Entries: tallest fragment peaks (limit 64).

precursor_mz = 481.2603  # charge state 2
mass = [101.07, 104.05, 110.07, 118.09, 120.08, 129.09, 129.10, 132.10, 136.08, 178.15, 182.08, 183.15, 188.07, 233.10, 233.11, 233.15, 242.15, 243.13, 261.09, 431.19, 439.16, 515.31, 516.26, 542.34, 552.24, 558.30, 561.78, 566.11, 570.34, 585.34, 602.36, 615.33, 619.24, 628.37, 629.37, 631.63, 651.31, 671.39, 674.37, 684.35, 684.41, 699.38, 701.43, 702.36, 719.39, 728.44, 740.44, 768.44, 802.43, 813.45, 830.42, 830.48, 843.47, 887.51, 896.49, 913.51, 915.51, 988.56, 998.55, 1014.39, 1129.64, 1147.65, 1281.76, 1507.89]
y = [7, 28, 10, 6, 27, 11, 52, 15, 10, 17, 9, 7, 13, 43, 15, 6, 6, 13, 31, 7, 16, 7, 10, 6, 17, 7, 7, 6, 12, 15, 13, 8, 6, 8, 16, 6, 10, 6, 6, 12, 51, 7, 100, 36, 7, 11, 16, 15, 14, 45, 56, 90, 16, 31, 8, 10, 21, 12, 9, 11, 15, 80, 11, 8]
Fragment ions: 132.10 y(1) +L, 602.36 y(5), 701.43 y(6) +V, 830.48 y(7) +E, 261.09 b(2) +ME, 516.26 b(4) +VR, 615.33 b(5) +V, 702.36 b(6) +S, 830.42 b(7) +Q, 242.15 y(2)-H2O, 243.13 y(2)-NH3, 585.34 y(5)-NH3, 684.41 y(6)-NH3, 813.45 y(7)-NH3, 684.35 b(6)-H2O, 233.10 a(2), 674.37 a(6), 802.43 a(7), 101.07 imm. Q, 104.05 imm. M
First choice: MEVRVSQL - confident
Protein match: Core-binding factor subunit beta (CBFB, Q13951)
Position in protein: 164-171
Organism: Homo sapiens
Neutral mass: 960.506 Da

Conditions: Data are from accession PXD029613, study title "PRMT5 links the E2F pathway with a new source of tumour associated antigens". This sample is of Homo sapiens origin. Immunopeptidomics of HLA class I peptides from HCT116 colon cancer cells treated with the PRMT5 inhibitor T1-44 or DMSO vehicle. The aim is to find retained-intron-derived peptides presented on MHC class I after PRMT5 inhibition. Sample conditions: strain: HCT116; material: colon cancer cells. There was no protease digestion in this experiment. The instrument was Orbitrap Fusion Lumos.